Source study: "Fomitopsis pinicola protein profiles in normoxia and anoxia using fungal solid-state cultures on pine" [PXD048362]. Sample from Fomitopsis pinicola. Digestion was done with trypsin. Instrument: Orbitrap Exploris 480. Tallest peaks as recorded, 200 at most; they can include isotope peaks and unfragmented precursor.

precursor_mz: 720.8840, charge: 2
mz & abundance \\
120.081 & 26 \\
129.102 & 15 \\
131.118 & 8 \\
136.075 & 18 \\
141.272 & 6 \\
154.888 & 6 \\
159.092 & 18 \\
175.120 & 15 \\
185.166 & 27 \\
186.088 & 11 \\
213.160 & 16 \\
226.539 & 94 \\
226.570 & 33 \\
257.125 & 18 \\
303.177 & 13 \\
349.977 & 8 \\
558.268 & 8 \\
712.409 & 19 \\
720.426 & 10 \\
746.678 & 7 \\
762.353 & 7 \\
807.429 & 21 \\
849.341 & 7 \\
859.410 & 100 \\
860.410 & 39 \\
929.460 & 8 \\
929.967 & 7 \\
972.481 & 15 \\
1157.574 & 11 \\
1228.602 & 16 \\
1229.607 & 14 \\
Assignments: y1 175.120, y3 303.177, y7 762.353, y8 859.410, y9 972.481, y11 1157.574, y12 1228.602, b2 213.160, a2 185.166, GQ internal 186.088, AGQ internal 257.125, Imm-W 159.092, y8 M+1 860.410, y12 M+1 1229.607
Match: LVAGQIPTGWDAGR
Confidence: secure
Close rivals: none
PTMs: none
Chemical formula: C64H101N19O19
Monoisotopic mass: 1439.7521 Da
Mass error: +0.9 ppm
Bond coverage: 7 of 13
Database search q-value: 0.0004
Order taken from the database: L1-V2, G4-Q5, T8-D11, A12-G13